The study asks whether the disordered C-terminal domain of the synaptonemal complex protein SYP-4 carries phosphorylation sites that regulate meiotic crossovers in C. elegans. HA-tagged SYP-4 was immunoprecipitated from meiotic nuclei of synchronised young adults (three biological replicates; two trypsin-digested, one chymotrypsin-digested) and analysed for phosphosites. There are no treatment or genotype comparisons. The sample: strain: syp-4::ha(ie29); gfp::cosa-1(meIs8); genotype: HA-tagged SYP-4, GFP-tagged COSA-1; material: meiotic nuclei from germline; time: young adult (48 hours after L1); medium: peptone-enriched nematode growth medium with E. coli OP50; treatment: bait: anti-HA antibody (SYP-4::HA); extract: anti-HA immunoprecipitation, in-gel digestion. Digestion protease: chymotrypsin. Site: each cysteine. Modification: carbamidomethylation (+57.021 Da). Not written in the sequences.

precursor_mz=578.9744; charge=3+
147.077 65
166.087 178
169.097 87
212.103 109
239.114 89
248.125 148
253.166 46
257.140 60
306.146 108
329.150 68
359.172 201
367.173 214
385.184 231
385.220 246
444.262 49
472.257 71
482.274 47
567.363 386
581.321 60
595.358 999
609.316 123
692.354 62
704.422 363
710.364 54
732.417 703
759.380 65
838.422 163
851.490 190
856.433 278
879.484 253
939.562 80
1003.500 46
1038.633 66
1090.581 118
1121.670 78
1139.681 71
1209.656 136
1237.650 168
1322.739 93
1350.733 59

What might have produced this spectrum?
#1 IRDPIHFPNFIHTQ, almost certain

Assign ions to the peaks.
147.08,y1
248.13,y2
385.18,y3
759.38,y6
856.43,y7
1003.50,y8
385.22,b3
482.27,b4
595.36,b5
732.42,b6
879.48,b7
1090.58,b9
1237.65,b10
1350.73,b11
367.17,y3-H2O
838.42,y7-H2O
253.17,b2-NH3
567.36,a5
704.42,a6
851.49,a7
1209.66,a10
1322.74,a11
212.10,PN internal
239.11,HT internal
359.17,FPN internal
472.26,PNFI internal
609.32,PNFIH internal
710.36,PNFIHT internal

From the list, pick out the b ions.
b3, b4, b5, b6, b7, b9, b10 and b11.

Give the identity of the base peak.
At m/z 595.358 the ion is b5, which denotes the first 5 residues (IRDPI), charge 1+.

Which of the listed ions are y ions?
y1, y2, y3, y6, y7 and y8.

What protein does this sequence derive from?
Peroxisomal catalase 1 (ctl-2, Q27487), residues 151 to 164.